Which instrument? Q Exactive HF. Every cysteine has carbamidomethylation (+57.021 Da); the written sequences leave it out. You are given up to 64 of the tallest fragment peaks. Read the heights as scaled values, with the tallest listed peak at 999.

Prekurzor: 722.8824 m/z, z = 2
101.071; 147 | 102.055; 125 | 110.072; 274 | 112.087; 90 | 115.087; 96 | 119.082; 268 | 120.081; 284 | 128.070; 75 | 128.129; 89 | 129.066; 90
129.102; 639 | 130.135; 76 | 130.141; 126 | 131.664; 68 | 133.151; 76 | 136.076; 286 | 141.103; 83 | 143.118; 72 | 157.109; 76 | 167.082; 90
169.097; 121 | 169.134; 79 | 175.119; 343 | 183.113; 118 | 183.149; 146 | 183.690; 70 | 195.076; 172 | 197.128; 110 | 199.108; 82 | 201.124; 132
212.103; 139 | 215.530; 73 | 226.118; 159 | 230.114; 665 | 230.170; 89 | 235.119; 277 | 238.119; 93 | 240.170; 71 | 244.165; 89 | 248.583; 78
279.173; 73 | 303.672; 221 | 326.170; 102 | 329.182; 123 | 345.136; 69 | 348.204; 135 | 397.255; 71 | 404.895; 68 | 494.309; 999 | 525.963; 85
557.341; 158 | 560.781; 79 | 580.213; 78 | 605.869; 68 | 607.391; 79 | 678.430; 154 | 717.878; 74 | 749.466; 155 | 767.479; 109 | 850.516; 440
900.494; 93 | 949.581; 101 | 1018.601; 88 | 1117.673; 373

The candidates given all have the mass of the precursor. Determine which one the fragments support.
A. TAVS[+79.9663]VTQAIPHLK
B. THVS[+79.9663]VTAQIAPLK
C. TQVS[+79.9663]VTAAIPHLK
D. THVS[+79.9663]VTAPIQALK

C.

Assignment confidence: 99%
Assignments: {"y3": 397.255, "y4": 494.309, "y5": 607.391, "y6": 678.430, "y7": 749.466, "y8": 850.516, "y9": 949.581, "b2": 230.114, "b3": 329.182, "y1-H2O": 129.102, "y10-H3PO4": 1018.601, "y11-H3PO4": 1117.673, "b2-H2O": 212.103, "int. IPH": 348.204, "immonium Q": 101.071, "immonium H": 110.072}